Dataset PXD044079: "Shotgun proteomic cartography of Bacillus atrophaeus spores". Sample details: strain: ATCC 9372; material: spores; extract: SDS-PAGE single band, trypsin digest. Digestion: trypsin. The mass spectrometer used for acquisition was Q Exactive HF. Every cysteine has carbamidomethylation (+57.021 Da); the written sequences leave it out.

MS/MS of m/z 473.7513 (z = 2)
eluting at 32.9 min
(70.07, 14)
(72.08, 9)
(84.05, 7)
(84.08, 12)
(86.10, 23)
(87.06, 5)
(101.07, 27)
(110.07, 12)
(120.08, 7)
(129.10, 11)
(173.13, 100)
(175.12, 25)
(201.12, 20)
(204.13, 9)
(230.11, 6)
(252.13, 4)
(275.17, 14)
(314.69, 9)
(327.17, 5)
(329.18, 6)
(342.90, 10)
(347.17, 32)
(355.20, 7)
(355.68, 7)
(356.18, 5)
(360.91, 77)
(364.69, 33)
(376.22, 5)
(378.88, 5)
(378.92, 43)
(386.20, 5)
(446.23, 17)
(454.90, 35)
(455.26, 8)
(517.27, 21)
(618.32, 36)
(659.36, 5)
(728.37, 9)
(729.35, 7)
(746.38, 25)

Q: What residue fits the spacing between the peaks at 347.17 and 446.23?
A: It works out to 99.06, which fits valine (V) (residue mass 99.07).

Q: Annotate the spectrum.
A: 175.12 [y1+], 347.17 [y3+], 446.23 [y4+], 517.27 [y5+], 618.32 [y6+], 746.38 [y7+], 201.12 [b2+], 329.18 [b3+], 728.37 [y7-H2O+], 729.35 [y7-NH3+], 364.69 [y7-H2O++], 173.13 [a2+], 230.11 [QT internal], 72.08 [imm(V)], 84.05 [imm(Q-NH3)], 86.10 [imm(L/I)], 101.07 [imm(Q)]

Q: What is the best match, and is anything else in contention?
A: SIQTAVGDR (99%)

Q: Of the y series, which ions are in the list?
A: y1, y3, y4, y5, y6 and y7.

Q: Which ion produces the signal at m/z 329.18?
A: Ion: b3+. m/z: 329.18. Corresponds to the first 3 residues (SIQ), charge 1+.